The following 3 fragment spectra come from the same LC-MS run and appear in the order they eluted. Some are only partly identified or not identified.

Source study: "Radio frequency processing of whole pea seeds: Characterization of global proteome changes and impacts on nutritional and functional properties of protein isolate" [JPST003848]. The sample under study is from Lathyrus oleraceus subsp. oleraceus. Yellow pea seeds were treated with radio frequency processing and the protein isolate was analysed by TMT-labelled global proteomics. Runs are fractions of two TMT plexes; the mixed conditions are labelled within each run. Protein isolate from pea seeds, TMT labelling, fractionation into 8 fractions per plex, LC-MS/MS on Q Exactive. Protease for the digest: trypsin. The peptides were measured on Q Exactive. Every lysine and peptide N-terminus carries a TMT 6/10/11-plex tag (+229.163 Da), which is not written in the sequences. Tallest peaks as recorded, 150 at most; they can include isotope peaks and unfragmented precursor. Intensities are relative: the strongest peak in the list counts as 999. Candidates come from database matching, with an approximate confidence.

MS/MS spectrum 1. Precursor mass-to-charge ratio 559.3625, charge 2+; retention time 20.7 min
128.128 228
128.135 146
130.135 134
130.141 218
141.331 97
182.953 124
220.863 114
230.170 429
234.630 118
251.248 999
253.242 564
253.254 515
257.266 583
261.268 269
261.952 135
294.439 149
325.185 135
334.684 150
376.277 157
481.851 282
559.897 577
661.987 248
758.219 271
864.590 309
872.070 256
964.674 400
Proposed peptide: no confident match

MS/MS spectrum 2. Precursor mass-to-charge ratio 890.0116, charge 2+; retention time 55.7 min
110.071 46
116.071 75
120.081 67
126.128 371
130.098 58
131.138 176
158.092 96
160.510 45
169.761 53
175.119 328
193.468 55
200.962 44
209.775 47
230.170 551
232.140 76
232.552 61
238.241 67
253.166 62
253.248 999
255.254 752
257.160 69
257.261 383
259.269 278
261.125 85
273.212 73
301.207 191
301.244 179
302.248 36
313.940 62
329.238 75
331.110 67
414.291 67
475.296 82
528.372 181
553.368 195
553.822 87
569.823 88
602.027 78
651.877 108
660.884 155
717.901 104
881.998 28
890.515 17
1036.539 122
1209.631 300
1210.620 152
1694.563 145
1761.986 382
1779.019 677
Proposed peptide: unknown

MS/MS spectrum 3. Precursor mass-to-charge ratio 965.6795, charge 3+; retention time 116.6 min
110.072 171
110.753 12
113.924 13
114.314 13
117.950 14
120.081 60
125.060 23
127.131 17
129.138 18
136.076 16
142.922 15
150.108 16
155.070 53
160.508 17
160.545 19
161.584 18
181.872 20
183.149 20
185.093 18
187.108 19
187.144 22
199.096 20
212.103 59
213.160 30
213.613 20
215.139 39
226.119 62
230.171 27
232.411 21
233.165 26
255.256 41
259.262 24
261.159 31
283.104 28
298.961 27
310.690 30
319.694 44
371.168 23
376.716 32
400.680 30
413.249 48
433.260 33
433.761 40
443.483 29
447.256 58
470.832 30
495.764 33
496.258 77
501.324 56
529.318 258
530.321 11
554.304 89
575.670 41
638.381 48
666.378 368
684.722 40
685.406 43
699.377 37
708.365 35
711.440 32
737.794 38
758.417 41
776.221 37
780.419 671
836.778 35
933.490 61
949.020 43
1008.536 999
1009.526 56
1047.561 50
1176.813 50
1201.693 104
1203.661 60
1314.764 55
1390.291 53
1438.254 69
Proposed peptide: no confident match